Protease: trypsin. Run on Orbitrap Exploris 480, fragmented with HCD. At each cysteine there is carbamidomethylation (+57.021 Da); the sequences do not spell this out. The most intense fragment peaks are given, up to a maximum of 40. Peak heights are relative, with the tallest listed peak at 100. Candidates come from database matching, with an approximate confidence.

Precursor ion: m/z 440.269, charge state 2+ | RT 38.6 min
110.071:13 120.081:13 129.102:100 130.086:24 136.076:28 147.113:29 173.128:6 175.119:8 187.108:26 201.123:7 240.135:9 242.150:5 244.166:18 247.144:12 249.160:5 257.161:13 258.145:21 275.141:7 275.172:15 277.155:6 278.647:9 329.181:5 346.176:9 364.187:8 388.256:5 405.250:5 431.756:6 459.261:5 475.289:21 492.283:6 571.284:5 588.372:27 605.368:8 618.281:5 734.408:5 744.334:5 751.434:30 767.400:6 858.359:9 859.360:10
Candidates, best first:
  KYISIQK - 0.99
Mods: none; Molecular formula: C41H70N10O11; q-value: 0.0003; Measured neutral mass: 878.523 Da
Interpreted peaks: 129.10 (y1-H2O) | 751.43 (y6) | 147.11 (y1) | 136.08 (imm Y) | 588.37 (y5) | 130.09 (y1-NH3) | 258.15 (y2-NH3) | 475.29 (y4) | 275.17 (y2) | 257.16 (y2-H2O) | 346.18 (int YIS-H2O) | 605.37 (b5) | 364.19 (int YIS) | 201.12 (int IS) | 275.14 (b2-NH3) | 431.76 (precursor-NH3^2) | 173.13 (int IS-CO) | 492.28 (b4) | 277.16 (int YI) | 329.18 (int SIQ) | 388.26 (y3) | 249.16 (int YI-CO) | 242.15 (int IQ) | 734.41 (y6-NH3) | 405.25 (b3)